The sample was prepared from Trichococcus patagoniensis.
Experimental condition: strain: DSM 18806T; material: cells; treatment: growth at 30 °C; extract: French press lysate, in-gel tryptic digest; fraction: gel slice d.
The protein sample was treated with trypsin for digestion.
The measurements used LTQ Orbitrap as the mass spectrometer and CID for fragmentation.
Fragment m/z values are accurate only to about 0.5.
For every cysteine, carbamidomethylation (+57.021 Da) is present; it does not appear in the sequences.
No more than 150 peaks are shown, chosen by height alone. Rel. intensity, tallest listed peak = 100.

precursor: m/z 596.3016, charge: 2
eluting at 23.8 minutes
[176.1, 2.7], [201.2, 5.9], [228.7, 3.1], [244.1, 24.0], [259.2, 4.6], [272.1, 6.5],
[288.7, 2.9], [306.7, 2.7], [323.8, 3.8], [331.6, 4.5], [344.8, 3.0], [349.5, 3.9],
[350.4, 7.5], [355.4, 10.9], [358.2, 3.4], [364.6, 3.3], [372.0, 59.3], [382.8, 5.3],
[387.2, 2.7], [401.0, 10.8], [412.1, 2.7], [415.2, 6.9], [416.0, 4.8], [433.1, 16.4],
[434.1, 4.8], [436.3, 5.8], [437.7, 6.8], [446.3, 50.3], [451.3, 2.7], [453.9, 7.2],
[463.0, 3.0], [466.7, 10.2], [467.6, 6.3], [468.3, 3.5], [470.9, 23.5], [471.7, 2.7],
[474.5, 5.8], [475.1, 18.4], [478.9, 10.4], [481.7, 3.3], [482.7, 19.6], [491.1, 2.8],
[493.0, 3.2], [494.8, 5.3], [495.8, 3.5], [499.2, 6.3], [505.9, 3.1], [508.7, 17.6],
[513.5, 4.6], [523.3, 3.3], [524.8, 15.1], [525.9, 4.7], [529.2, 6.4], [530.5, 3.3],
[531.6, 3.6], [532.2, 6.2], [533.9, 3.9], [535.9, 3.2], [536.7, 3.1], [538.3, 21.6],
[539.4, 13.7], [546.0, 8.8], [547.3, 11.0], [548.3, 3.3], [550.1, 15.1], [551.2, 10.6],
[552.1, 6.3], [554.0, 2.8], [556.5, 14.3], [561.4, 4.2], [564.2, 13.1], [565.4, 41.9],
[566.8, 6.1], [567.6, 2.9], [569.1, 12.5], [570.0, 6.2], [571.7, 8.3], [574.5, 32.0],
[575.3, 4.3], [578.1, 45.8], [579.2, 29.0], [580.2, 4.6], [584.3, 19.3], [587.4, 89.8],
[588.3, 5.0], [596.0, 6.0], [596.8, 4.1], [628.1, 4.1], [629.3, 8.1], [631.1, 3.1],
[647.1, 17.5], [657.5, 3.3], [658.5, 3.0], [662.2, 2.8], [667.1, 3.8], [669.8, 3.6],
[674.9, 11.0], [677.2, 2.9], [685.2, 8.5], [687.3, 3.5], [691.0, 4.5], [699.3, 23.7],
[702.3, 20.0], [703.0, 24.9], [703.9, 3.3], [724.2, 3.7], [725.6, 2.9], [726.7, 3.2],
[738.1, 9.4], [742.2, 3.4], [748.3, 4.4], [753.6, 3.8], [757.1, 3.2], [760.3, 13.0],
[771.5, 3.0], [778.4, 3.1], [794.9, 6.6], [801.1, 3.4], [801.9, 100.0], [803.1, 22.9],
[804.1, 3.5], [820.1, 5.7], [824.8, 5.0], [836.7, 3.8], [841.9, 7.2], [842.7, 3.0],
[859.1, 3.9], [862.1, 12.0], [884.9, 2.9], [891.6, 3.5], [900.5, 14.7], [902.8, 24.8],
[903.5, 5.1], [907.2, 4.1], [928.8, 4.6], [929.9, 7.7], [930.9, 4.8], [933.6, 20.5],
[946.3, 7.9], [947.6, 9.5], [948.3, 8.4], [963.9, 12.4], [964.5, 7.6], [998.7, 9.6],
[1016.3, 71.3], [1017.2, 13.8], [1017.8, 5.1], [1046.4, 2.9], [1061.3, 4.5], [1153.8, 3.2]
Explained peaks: 244.1 -> y2 | 372.0 -> y3 | 475.1 -> b4-H2O | 584.3 -> y5 | 587.4 -> precursor-H2O 2+ | 699.3 -> y6 | 933.6 -> y8 | 948.3 -> b8
First choice: EEAYDLVQPK (0.99)
Mods: none; Molecular formula: C53H82N12O19; Calculated mass: 1190.5819 Da; Intensity explained: 17%; Bond coverage: 5 of 9; From protein: Adenylosuccinate lyase (C8U37_11340, A0A2T5IIG7); Organism: Trichococcus patagoniensis